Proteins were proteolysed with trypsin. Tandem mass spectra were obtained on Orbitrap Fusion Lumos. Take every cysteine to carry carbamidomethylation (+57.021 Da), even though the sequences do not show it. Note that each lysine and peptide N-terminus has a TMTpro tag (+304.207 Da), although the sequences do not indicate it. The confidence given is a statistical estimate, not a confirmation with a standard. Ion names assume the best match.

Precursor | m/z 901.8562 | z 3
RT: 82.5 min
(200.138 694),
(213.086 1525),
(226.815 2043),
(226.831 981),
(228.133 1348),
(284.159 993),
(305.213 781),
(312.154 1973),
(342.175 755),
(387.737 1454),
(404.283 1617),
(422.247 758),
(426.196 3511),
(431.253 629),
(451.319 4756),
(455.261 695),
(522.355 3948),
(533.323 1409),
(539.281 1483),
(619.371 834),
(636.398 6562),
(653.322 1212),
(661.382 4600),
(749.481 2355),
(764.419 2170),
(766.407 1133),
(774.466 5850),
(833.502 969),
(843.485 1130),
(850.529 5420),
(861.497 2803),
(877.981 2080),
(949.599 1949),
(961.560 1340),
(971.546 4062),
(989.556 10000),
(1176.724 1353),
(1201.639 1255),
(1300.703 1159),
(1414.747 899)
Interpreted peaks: 451.319 [y1 +K] | 522.355 [y2 +A] | 636.398 [y3 +N] | 749.481 [y4 +L] | 850.529 [y5 +T] | 949.599 [y6 +V] | 1176.724 [y8 +NL] | 404.283 [b1 +V] | 533.323 [b2 +E] | 661.382 [b3 +Q] | 774.466 [b4 +I] | 861.497 [b5 +S] | 989.556 [b6 +Q] | 1201.639 [b8 +PD] | 1300.703 [b9 +V] | 1414.747 [b10 +N] | 619.371 [y3-NH3] | 833.502 [y5-NH3] | 843.485 [b5-H2O] | 971.546 [b6-H2O] | 961.560 [a6] | 200.138 [internal NI-CO] | 213.086 [internal PD] | 228.133 [internal NI] | 312.154 [internal PDV] | 342.175 [internal NIN] | 426.196 [internal PDVN] | 455.261 [internal NINL] | 539.281 [internal PDVNI] | 653.322 [internal PDVNIN] | 305.213 [tag ion]
Best candidate: VEQISQPDVNINLVTLNAK
ID confidence: 99%
Alternatives: none
Molecular formula: C107[13C]14H205N27[15N]4O37; Bond coverage: 16 of 18; Stretches of unproven order: P7-D8, N12-L13